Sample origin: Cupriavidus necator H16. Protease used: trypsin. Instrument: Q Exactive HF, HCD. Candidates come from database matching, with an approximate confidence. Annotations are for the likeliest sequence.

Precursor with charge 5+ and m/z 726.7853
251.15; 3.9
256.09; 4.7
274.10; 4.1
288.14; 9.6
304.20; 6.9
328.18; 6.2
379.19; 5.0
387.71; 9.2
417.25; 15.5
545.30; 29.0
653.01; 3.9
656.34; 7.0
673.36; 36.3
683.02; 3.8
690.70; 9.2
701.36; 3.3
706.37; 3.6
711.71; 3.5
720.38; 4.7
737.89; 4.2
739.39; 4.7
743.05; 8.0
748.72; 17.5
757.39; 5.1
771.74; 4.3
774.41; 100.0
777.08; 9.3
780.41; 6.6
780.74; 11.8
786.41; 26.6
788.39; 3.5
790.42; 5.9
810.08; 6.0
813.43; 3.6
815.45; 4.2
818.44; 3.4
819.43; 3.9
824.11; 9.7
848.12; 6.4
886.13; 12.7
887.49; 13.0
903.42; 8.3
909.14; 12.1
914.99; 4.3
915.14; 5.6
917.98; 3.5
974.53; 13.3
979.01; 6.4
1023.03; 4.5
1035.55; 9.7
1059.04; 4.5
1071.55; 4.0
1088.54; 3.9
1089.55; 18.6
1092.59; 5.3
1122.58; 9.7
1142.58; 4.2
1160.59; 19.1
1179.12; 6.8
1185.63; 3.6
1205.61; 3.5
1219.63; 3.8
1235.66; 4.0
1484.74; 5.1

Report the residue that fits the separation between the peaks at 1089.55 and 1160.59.
The gap is 71.04, which matches alanine (A), residue mass 71.04.

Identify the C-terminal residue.
R (arginine).

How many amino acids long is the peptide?
Its length is 32 residues.

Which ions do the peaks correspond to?
774.41 (y6) | 673.36 (y5) | 545.30 (y4) | 786.41 (b21³⁺) | 1160.59 (y10) | 1089.55 (y9) | 748.72 (b20³⁺) | 417.25 (y3) | 974.53 (y8) | 887.49 (y7) | 886.13 (b24³⁺) | 824.11 (b22³⁺) | 1122.58 (b20²⁺) | 288.14 (b3) | 387.71 (y6²⁺) | 656.34 (y5-NH3) | 1179.12 (b21²⁺) | 328.18 (y5-H2O²⁺) | 915.14 (b25³⁺) | 757.39 (y6-NH3) | 379.19 (y6-NH3²⁺) | 256.09 (internal ADS-H2O) | 1023.03 (b18²⁺) | 914.99 (b16²⁺) | 1142.58 (y10-H2O) | 737.89 (b13²⁺) | 274.10 (internal ADS) | 1235.66 (b22²⁺) | 1071.55 (y9-H2O) | 1205.61 (b11)

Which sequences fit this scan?
MGVPVHVNIEEIRKPETDAQLIADSITQQLER
Estimated probability: 0.99

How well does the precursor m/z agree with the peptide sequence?
Referenced to the computed m/z of 726.7849, the error is +0.5 ppm.

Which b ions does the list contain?
b3, b11, b13, b16, b18, b20, b21, b22, b24 and b25.

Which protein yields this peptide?
Small ribosomal subunit protein uS3 (rpsC, Q0K625), residues 95 to 126.

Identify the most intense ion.
At m/z 774.41 the ion is y6, which denotes the last 6 residues (TQQLER), charge 1+.